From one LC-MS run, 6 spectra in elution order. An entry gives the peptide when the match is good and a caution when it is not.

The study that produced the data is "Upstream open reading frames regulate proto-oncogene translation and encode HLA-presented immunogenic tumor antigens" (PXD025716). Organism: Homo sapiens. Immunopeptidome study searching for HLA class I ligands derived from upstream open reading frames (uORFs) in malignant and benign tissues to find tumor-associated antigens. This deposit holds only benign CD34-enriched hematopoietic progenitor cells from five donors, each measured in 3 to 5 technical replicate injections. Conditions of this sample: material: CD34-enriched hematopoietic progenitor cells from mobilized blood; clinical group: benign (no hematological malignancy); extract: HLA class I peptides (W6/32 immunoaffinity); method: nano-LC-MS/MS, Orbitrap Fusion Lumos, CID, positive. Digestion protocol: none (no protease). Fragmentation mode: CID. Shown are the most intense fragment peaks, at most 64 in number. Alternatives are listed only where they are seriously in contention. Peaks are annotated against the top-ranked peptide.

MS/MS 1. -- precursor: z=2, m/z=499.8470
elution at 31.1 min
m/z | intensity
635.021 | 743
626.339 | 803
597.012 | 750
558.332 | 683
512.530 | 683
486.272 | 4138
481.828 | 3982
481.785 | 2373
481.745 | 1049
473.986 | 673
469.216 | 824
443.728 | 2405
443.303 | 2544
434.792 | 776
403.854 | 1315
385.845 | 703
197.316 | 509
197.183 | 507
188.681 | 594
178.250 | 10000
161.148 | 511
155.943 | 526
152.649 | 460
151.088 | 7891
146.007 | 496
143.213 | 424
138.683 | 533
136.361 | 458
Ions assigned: none made
Interpretation: unidentified

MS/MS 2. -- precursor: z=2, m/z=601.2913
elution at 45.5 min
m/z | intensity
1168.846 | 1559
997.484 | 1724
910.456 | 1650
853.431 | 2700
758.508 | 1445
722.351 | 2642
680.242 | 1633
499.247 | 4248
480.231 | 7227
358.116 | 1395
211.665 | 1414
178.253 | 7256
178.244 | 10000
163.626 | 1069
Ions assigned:
mz,ion
722.351,y6
480.231,b4
853.431,b7 +PLY
910.456,b8 +G
997.484,b9 +S
499.247,b9^2+
Interpretation: RAHDPLYGSW
P(correct): 0.90
Next best: none found

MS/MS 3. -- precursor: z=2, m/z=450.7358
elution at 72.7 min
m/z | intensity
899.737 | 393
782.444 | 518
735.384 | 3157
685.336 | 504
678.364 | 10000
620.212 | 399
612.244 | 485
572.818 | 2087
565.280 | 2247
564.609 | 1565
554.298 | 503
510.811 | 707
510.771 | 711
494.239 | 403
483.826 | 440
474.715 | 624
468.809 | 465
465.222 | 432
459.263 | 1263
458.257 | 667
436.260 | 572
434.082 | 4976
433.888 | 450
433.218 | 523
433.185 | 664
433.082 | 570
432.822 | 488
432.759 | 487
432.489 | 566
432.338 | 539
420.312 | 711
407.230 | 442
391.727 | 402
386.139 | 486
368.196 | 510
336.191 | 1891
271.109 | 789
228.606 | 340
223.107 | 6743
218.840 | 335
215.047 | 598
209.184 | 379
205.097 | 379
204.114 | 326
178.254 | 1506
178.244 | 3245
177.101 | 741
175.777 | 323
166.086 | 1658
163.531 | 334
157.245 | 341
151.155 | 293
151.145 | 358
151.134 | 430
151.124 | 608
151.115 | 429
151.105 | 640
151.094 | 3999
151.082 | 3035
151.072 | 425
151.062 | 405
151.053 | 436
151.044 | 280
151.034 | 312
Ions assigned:
mz,ion
166.086,y1 +F
223.107,y2 +G
336.191,y3 +I
407.230,y4 +A
554.298,y5 +F
685.336,y6 +M
494.239,b4
565.280,b5 +A
678.364,b6 +I
735.384,b7 +G
368.196,b7^2+
205.097,y2-H2O
Interpretation: KSMFAIGF
P(correct): 0.98
Next best: none found

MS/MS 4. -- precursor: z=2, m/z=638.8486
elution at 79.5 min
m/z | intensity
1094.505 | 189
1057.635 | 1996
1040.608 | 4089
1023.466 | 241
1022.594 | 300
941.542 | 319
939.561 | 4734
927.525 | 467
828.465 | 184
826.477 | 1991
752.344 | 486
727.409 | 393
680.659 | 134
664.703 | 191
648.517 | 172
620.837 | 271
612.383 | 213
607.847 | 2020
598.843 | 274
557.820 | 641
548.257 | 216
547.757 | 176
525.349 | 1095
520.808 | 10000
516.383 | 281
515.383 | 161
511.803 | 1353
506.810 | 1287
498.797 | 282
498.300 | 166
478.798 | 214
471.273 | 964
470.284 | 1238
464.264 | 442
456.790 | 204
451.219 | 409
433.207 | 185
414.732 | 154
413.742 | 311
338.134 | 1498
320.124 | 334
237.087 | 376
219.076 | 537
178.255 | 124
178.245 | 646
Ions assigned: none made
Interpretation: no confident match

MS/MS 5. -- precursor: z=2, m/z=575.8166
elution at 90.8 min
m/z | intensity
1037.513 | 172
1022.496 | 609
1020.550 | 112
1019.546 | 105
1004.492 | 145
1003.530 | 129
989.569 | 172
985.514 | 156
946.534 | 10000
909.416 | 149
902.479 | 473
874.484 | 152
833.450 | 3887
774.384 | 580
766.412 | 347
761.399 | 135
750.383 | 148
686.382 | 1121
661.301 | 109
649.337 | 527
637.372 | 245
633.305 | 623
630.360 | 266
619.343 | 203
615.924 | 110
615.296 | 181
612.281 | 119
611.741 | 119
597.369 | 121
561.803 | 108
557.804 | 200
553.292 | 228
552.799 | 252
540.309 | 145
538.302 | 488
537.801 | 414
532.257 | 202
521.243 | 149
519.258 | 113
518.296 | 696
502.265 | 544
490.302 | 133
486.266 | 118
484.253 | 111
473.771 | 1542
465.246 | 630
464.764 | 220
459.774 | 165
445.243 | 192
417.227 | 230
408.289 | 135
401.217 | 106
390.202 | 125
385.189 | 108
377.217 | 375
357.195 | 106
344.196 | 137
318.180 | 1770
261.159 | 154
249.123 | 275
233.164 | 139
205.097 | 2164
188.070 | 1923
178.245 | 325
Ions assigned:
mz,ion
205.097,y1 +W
318.180,y2 +L
465.246,y3 +F
486.266,b4
686.382,b6 +SL
833.450,b7 +F
417.227,b7^2+
946.534,b8 +L
473.771,b8^2+
464.764,b8-H2O^2+
233.164,int LF-CO
261.159,int LF
Interpretation: RLTDSLFLW
P(correct): 0.90
Next best: none found

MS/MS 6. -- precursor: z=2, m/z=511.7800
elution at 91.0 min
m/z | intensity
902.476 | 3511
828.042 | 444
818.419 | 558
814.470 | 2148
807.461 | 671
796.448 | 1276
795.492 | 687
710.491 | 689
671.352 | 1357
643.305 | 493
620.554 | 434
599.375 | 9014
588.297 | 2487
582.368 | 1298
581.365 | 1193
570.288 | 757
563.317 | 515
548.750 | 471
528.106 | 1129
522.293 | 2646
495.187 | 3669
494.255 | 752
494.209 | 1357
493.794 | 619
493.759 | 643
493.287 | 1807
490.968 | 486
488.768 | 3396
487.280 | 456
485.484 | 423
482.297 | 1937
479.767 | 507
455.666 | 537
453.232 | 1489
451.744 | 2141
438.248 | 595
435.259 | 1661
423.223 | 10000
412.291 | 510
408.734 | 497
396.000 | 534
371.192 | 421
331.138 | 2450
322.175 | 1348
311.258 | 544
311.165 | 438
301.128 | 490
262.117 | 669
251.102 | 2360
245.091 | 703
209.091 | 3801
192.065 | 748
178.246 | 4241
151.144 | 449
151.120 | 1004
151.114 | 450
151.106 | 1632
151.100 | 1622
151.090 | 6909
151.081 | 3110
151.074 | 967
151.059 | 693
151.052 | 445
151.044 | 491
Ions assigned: none made
Interpretation: none found